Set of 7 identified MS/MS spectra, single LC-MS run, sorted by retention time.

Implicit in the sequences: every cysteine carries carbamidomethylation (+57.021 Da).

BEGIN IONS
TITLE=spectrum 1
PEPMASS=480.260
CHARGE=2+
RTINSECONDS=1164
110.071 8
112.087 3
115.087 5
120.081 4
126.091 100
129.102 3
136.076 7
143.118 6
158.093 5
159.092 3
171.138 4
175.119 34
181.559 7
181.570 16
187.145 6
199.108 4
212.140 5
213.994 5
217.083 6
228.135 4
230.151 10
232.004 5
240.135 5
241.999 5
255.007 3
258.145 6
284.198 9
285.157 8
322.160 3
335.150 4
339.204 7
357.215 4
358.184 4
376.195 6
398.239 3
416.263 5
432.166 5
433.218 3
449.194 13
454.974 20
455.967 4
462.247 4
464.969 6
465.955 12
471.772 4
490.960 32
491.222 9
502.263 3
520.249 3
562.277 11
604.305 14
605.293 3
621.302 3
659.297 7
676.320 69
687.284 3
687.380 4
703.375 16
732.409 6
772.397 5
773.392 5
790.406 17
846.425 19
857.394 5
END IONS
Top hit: LK(+42.01)NINCR
Estimated confidence: high
Close rivals: nothing close
Interpreted peaks:
112.087  Imm-R-NH3
126.091  Imm-K(ac)-NH3
143.118  Imm-K(ac)
158.093  y1-NH3
175.119  y1
284.198  b2
335.150  y2
398.239  b3
432.166  y3-NH3
449.194  y3
562.277  y4
659.297  y5-NH3
676.320  y5
846.425  y6

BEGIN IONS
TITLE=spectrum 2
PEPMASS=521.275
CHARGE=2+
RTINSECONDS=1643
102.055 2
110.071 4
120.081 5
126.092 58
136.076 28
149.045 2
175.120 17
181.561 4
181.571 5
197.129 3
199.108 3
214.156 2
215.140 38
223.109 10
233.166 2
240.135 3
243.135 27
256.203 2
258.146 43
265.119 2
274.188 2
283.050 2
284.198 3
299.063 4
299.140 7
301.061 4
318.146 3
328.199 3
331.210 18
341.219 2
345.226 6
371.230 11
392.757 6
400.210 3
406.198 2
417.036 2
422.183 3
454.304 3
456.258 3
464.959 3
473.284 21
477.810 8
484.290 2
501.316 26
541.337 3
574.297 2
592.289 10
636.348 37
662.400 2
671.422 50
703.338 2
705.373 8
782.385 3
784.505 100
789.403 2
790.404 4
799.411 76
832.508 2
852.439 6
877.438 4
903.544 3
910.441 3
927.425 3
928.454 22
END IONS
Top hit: LEYYQK(+42.01)R
Estimated confidence: high
Close rivals: nothing close
Interpreted peaks:
102.055  Imm-E
126.092  Imm-K(ac)-NH3
136.076  Imm-Y
175.120  y1
215.140  a2
243.135  b2
328.199  y2-NH3
345.226  y2
400.210  y5++
406.198  b3
456.258  y3-NH3
473.284  y3
636.348  y4
782.385  y5-NH3
799.411  y5
910.441  y6-H2O
928.454  y6

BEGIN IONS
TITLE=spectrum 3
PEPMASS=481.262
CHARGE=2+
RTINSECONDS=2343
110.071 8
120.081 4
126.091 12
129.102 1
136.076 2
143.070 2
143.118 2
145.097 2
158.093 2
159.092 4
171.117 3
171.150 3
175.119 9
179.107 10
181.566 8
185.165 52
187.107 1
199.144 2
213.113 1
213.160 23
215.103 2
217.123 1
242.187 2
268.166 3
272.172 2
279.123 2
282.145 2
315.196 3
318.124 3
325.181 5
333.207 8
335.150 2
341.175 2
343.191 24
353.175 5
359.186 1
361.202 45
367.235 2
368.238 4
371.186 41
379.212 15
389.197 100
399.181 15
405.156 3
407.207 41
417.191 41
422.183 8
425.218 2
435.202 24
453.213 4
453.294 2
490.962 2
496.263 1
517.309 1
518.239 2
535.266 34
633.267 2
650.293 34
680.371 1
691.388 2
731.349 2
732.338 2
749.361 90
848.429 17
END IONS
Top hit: IVVDLSCR
Estimated confidence: high
Close rivals: nothing close
Interpreted peaks:
158.093  y1-NH3
175.119  y1
185.165  a2
213.160  b2
318.124  y2-NH3
335.150  y2
405.156  y3-NH3
422.183  y3
518.239  y4-NH3
535.266  y4
633.267  y5-NH3
650.293  y5
731.349  y6-H2O
732.338  y6-NH3
749.361  y6
848.429  y7

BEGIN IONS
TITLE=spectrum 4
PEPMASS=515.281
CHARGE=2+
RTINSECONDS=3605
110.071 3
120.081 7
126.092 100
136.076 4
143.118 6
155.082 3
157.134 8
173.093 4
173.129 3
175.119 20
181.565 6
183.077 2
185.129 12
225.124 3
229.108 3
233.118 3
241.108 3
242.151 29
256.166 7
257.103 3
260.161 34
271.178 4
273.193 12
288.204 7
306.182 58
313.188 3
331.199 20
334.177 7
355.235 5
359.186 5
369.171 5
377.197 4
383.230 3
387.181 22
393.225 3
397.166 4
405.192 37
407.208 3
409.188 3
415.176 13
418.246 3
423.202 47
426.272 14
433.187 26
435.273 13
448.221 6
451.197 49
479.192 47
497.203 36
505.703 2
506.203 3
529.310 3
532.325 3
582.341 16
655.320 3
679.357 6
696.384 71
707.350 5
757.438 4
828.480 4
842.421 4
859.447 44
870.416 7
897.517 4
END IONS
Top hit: K(+42.01)YNFFIR
Estimated confidence: high
Close rivals: nothing close
Interpreted peaks:
120.081  Imm-F
126.092  Imm-K(ac)-NH3
136.076  Imm-Y
143.118  a1
175.119  y1
271.178  y2-NH3
288.204  y2
306.182  a2
334.177  b2
409.188  int NFF
418.246  y3-NH3
435.273  y3
448.221  b3
582.341  y4
679.357  y5-NH3
696.384  y5
842.421  y6-NH3
859.447  y6

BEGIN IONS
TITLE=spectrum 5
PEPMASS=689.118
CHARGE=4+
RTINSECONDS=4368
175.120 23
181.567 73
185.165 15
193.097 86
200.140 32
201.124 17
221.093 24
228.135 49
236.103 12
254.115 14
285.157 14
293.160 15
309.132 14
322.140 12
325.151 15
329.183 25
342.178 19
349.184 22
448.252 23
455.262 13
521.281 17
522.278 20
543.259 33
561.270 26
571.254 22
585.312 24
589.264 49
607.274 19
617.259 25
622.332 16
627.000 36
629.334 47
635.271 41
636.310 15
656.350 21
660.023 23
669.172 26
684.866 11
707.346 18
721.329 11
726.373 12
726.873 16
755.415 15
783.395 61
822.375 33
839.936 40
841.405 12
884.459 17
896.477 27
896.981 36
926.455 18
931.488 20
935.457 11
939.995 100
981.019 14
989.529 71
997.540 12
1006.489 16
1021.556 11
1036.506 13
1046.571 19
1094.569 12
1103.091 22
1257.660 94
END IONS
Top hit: GYTGK(+42.01)NLVSLINGHPYLEVAHVSSR
Estimated confidence: high
Close rivals: nothing close
Interpreted peaks:
175.120  y1
193.097  a2
200.140  int GK(+42.01)-CO
201.124  int SL
221.093  b2
228.135  int GK(+42.01)
285.157  int K(+42.01)N
293.160  y5++
309.132  int NGH
322.140  b3
329.183  int TGK(+42.01)
342.178  int GK(+42.01)N
349.184  y3
448.252  y4
455.262  int GK(+42.01)NL
585.312  y5
627.000  y17+++
629.334  y11++
656.350  y6
660.023  y18+++
726.373  y13++
726.873  y13++ iso1
755.415  y7
783.395  y14++
839.936  y15++
884.459  y8
896.477  y16++
896.981  y16++ iso1
931.488  y17-NH3++
939.995  y17++
981.019  y18-NH3++
989.529  y18++
997.540  y9
1103.091  y20++
1257.660  y11

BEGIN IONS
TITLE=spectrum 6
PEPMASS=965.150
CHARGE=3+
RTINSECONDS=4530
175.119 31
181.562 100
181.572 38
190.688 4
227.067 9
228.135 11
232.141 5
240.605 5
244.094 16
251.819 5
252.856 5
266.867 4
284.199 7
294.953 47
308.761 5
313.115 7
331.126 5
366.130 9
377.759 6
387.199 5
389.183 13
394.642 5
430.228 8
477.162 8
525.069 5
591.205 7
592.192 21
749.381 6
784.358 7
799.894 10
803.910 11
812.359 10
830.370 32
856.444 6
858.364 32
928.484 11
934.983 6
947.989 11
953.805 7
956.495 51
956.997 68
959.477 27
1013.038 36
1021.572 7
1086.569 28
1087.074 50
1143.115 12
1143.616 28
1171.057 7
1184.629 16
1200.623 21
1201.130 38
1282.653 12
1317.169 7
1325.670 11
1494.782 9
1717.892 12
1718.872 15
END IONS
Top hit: QDSYDLFLGGFRPHTASIK(+42.01)SPFPDR
Estimated confidence: fairly high
Close rivals: nothing close
Interpreted peaks:
175.119  y1
227.067  b2-NH3
228.135  int LGG
244.094  b2
313.115  b3-H2O
331.126  b3
366.130  int DSY
387.199  y3
477.162  b4-NH3
591.205  b5-H2O
592.192  b5-NH3
947.989  y17-NH3++
956.495  y17++
956.997  y17++ iso1
959.477  precursor-NH3+++
1013.038  y18++
1086.569  y19++
1087.074  y19++ iso1
1143.115  y20++
1143.616  y20++ iso1
1200.623  y21++
1201.130  y21++ iso1
1317.169  y23-NH3++
1325.670  y23++
1494.782  y13

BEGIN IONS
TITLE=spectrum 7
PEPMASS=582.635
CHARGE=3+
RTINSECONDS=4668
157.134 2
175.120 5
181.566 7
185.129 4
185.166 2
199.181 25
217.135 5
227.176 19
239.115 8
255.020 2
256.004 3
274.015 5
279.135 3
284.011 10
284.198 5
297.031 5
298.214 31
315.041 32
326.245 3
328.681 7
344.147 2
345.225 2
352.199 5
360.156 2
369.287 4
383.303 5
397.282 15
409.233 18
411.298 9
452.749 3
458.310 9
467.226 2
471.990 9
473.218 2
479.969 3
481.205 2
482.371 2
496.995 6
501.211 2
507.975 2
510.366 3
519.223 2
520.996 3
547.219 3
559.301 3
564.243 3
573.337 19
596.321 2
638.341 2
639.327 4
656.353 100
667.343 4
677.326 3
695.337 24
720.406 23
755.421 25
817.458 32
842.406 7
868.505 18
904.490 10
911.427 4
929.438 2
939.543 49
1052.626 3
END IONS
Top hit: THLDDIFSPFDLK(+42.01)R
Estimated confidence: high
Close rivals: nothing close
Interpreted peaks:
175.120  y1
239.115  b2
344.147  int LDD
345.225  y2
352.199  b3
360.156  int PFD
409.233  y6++
452.749  y7++
458.310  y3
467.226  b4
481.205  int HLDD
564.243  b5-H2O
573.337  y4
667.343  a6
677.326  b6-H2O
695.337  b6
720.406  y5
817.458  y6
842.406  b7
904.490  y7
911.427  b8-H2O
929.438  b8
Likely interfering peptide: ILALVPPWTR [z=2] - b2 227.176, b3 298.214, b4 411.298, b5 510.366, y4 559.301, y5 656.353, y6 755.421, y7 868.505, y8 939.543, y9 1052.626

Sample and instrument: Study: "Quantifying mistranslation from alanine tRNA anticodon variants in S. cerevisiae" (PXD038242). The sample analysed here came from Saccharomyces cerevisiae. Recorded for this sample: material: cells; medium: medium lacking leucine and uracil. For digestion, trypsin was used. Measured on Orbitrap Eclipse (HCD).